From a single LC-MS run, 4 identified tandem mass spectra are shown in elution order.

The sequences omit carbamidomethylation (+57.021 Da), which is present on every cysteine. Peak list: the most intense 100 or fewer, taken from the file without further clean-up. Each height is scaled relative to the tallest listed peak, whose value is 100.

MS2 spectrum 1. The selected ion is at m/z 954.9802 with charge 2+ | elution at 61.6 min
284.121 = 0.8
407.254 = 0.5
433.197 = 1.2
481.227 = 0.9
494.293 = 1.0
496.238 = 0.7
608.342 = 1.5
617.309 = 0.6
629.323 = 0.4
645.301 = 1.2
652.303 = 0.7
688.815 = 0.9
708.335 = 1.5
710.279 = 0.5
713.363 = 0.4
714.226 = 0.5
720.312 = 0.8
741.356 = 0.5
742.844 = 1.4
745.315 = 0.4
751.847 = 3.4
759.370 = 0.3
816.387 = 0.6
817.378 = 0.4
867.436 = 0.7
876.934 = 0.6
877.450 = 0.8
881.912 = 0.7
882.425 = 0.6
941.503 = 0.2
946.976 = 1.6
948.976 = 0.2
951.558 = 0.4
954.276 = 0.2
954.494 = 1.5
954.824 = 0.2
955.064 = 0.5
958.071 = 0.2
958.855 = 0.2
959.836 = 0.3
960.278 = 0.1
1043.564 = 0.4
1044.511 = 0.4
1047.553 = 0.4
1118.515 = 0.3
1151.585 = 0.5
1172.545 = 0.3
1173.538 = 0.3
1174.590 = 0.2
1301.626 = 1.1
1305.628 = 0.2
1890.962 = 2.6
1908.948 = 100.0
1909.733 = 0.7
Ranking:
1) ALCSNVIREEENSFLK (prob. 90%)
Molecular formula: C81H133N23O28S
Explained intensity: 83%
Taxon: Flavobacterium johnsoniae
Matched peaks: 494.29 is y4, 608.34 is y5 +N, 1151.59 is y9, 645.30 is b6, 1301.63 is b11, 708.34 is b12^2 +N, 751.85 is b13^2 +S, 881.91 is b15^2 +FL, 741.36 is b7-NH3, 742.84 is b13-H2O^2, 816.39 is b14-H2O^2, 617.31 is a6, 1908.95 is parent

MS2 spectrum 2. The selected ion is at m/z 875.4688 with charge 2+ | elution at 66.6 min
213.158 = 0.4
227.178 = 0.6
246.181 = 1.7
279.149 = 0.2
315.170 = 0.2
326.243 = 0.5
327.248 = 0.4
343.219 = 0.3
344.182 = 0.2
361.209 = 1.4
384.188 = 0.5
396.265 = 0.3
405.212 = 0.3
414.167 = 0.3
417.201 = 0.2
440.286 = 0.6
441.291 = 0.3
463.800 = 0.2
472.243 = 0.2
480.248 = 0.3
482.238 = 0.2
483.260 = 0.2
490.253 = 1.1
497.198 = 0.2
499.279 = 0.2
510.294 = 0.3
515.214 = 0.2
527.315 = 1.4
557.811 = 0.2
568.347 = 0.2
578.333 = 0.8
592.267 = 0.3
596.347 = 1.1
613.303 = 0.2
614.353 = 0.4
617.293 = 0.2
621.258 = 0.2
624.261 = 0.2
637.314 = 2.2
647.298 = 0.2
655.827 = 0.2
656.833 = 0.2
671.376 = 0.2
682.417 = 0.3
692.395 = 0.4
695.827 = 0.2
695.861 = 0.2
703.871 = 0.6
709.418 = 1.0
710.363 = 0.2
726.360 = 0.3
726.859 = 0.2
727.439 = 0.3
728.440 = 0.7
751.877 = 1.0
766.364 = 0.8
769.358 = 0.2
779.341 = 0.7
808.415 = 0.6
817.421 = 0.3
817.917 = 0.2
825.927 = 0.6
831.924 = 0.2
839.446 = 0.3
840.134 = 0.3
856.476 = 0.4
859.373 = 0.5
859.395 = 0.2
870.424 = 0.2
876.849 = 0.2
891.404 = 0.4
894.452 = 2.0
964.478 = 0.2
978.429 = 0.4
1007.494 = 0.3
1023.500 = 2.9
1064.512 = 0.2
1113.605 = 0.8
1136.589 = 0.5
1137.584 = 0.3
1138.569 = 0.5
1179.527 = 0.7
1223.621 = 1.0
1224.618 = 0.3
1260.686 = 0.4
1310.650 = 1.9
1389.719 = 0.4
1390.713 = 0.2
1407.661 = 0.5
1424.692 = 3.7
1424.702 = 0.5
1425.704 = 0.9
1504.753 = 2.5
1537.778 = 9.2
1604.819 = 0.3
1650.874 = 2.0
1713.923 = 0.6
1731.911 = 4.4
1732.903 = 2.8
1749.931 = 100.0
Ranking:
1) VLLNSSIEKEFEDVK (prob. 99%)
Molecular formula: C78H128N18O27
Explained intensity: 85%
Taxon: Flavobacterium johnsoniae
Matched peaks: 246.18 is y2 +VK, 361.21 is y3 +D, 490.25 is y4 +E, 637.31 is y5 +F, 766.36 is y6 +E, 894.45 is y7 +K, 1023.50 is y8 +E, 1136.59 is y9 +I, 1223.62 is y10 +S, 1310.65 is y11 +S, 655.83 is y11^2, 1424.69 is y12 +N, 1537.78 is y13 +L, 1650.87 is y14 +L, 825.93 is y14^2, 213.16 is b2 +VL, 326.24 is b3 +L, 440.29 is b4 +N, 527.32 is b5 +S, 614.35 is b6 +S, 727.44 is b7 +I, 856.48 is b8 +E, 1113.61 is b10 +KE, 1260.69 is b11 +F, 1389.72 is b12 +E, 1504.75 is b13 +D, 344.18 is y3-NH3, 472.24 is y4-H2O, 1407.66 is y12-NH3, 817.42 is y14-NH3^2, 510.29 is b5-NH3, 596.35 is b6-H2O, 709.42 is b7-H2O, 839.45 is b8-NH3, 1749.93 is parent, 405.21 is KEF internal, 417.20 is SSIE internal, 441.29 is b4 M+1, 817.92 is y14-NH3^2 M+1, 1137.58 is y9 M+1, 1224.62 is y10 M+1, 1390.71 is b12 M+1, 1425.70 is y12 M+1

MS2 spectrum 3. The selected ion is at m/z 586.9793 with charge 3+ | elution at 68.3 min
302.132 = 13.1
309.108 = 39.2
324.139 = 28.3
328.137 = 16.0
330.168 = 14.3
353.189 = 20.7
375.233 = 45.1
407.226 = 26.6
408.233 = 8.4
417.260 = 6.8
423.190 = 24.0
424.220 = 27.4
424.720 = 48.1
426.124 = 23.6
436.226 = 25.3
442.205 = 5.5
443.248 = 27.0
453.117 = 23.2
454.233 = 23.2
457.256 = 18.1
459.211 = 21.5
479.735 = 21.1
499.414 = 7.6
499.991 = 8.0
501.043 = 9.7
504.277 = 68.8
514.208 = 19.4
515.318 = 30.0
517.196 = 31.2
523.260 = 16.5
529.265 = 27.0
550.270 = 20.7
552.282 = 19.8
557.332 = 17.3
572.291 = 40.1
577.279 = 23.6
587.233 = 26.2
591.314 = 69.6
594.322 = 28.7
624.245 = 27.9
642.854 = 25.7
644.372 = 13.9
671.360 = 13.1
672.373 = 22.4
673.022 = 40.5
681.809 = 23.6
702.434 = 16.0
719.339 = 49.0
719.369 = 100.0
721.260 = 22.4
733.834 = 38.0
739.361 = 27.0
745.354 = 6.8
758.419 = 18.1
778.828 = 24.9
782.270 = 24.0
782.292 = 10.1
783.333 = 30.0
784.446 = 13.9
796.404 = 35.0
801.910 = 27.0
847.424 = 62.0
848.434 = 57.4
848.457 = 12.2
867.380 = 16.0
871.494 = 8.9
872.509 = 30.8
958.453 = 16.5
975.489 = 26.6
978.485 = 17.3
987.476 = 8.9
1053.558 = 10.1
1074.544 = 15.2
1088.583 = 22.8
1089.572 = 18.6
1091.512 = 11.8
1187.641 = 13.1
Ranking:
1) DITEIVIQQQSESLR (prob. 99%)
Molecular formula: C74H127N21O28
Explained intensity: 36%
Taxon: Flavobacterium johnsoniae
Matched peaks: 375.23 is y3 +SLR, 504.28 is y4 +E, 591.31 is y5 +S, 719.37 is y6 +Q, 847.42 is y7 +Q, 424.22 is y7^2, 975.49 is y8 +Q, 1088.58 is y9 +I, 1187.64 is y10 +V, 594.32 is y10^2, 330.17 is b3 +DIT, 459.21 is b4 +E, 572.29 is b5 +I, 671.36 is b6 +V, 784.45 is b7 +I, 958.45 is y8-NH3, 479.74 is y8-NH3^2, 443.25 is TEIV internal, 848.43 is y7 M+1

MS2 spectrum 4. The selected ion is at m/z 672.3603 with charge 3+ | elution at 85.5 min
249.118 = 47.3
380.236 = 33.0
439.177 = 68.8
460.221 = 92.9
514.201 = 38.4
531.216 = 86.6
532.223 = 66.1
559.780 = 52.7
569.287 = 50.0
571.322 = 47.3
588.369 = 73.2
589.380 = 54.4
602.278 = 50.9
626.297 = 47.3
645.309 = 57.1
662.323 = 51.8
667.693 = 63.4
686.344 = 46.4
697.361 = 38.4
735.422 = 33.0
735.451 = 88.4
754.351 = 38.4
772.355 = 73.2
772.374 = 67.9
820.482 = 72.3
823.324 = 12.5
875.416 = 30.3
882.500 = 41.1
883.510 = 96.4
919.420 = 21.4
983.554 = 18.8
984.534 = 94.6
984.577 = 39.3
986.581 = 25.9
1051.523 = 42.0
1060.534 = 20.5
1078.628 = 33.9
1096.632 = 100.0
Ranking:
1) TPMSNLQFLTFFINTIK (prob. 90%)
Molecular formula: C95H147N21O25S
Explained intensity: 33%
Matched peaks: 588.37 is y5, 735.45 is y6 +F, 882.50 is y7 +F, 983.55 is y8 +T, 1096.63 is y9 +L, 531.22 is b5, 772.37 is b7 +LQ, 919.42 is b8 +F, 1078.63 is y9-H2O, 514.20 is b5-NH3, 626.30 is b6-H2O, 754.35 is b7-H2O

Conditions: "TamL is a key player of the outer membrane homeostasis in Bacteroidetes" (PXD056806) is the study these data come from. Sample species: Flavobacterium johnsoniae. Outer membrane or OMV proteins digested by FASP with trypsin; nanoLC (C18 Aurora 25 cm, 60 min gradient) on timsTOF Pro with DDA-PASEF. The sample: medium: CYE medium. Digest: trypsin. The instrument used was timsTOF Pro.